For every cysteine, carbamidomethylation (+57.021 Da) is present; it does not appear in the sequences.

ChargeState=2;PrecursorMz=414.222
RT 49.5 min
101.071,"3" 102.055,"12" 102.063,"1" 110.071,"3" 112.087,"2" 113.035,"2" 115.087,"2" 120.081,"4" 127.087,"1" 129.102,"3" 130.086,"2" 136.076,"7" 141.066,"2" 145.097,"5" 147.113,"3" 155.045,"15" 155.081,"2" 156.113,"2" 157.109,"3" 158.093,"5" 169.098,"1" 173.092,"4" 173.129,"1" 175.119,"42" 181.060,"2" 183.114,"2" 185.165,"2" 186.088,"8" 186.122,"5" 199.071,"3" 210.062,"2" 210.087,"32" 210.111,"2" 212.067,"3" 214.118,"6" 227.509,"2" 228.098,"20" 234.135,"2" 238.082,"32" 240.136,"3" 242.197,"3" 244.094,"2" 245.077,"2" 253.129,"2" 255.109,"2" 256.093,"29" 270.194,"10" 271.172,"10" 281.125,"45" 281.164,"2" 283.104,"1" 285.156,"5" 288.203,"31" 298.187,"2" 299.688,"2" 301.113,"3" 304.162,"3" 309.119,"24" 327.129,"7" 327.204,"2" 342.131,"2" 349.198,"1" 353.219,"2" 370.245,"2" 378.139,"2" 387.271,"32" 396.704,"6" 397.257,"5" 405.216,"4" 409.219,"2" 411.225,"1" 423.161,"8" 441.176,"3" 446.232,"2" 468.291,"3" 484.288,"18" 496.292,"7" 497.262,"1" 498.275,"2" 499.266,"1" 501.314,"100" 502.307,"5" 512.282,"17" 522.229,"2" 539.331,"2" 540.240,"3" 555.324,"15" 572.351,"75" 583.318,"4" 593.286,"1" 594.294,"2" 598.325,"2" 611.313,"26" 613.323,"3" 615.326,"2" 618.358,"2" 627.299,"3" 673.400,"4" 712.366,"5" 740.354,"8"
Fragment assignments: 175.119 is y1; 288.203 is y2; 387.271 is y3; 501.314 is y4; 572.351 is y5; 673.400 is y6; 155.045 is b2; 256.093 is b3; 327.129 is b4; 441.176 is b5; 540.240 is b6; 157.109 is y1-H2O; 158.093 is y1-NH3; 270.194 is y2-H2O; 370.245 is y3-NH3; 484.288 is y4-NH3; 555.324 is y5-NH3; 238.082 is b3-H2O; 309.119 is b4-H2O; 423.161 is b5-H2O; 522.229 is b6-H2O; 228.098 is a3; 405.216 is precursor-H2O^2; 145.097 is internal-TA-CO; 155.081 is internal-TA-H2O; 173.092 is internal-TA; 181.060 is internal-N(-nh3)T-H2O; 186.088 is internal-AN; 186.122 is internal-NV-CO; 199.071 is internal-N(-nh3)T; 214.118 is internal-NV; 285.156 is internal-ANV; 327.204 is internal-NVL; 112.087 is imm(R-NH3)
Candidate: GN(-nh3)TANVLR [0.35]; alternatively GN(-nh3)TANVIR [0.35]; alternatively something else [0.30]
Mass alone cannot separate the I and L versions.

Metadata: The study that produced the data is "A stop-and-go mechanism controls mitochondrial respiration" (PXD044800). Sample source (organism): Saccharomyces cerevisiae. Proteins were proteolysed with trypsin. Spectra from Orbitrap Exploris 480.